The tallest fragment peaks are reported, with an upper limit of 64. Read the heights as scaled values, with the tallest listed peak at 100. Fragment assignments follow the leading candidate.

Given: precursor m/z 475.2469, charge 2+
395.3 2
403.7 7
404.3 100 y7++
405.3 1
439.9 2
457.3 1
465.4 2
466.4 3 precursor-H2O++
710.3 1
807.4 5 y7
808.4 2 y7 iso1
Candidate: AAPGYHMAK[Label:2H(4)] (strong, 85%)
Error: +0.3 ppm; Backbone bonds with an ion: 1 of 8; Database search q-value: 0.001

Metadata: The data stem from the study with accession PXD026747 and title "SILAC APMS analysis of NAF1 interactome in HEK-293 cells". The sample was sourced from Homo sapiens. Experimental condition: strain: Flp-In T-REx 293; material: cells; time: 3 h induction. The digest was prepared with trypsin. Instrument of acquisition: LTQ Orbitrap Elite. Fragment masses are of low resolution, good to about 0.5 m/z.